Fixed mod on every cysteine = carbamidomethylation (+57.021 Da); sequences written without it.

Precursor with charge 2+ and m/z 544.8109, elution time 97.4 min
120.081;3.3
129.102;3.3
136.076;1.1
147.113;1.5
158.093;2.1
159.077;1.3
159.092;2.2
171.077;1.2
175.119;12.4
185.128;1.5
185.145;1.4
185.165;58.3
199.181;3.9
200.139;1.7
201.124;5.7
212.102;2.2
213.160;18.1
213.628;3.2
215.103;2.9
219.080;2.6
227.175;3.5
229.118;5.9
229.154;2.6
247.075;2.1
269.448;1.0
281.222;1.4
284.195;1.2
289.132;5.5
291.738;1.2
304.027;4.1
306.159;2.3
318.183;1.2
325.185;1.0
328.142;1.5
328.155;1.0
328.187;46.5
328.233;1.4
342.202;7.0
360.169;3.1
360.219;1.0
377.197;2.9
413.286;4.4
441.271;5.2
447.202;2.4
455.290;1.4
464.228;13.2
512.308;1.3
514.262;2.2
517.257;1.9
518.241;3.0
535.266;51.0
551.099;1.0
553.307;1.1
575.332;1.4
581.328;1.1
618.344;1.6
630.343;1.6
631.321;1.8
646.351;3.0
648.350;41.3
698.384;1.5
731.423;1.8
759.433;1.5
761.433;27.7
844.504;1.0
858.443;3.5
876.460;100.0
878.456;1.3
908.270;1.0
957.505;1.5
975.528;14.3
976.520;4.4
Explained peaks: 175.119 is y1 | 306.159 is y2 | 377.197 is y3 | 464.228 is y4 | 535.266 is y5 | 648.350 is y6 | 761.433 is y7 | 876.460 is y8 | 975.528 is y9 | 213.160 is b2 | 328.187 is b3 | 441.271 is b4 | 158.093 is y1-NH3 | 289.132 is y2-NH3 | 360.169 is y3-NH3 | 447.202 is y4-NH3 | 517.257 is y5-H2O | 518.241 is y5-NH3 | 630.343 is y6-H2O | 631.321 is y6-NH3 | 858.443 is y8-H2O | 185.165 is a2 | 159.077 is int(AS) | 185.128 is int(IA) | 199.181 is int(LI-CO) | 201.124 is int(DL-CO) | 215.103 is int(VD) | 227.175 is int(LI) | 229.118 is int(DL) | 342.202 is int(DLI)
Proposed peptides:
1. IVDLIASAMR	99%
PTMs: none
Elemental formula: C47H85N13O14S
Theoretical neutral mass: 1087.6060 Da
Error: +1.2 ppm
Backbone bonds with an ion: 9 of 9
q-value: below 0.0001
Organism: Helicobacter cinaedi
Observed mass: 1087.607 Da

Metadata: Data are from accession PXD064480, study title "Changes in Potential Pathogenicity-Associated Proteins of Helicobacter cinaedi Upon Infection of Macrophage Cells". Species of origin: Helicobacter cinaedi CCUG 18818 = ATCC BAA-847. Experimental condition: strain: ATCC BAA-847. Digestion protease: trypsin. MS/MS acquired on Q Exactive HF.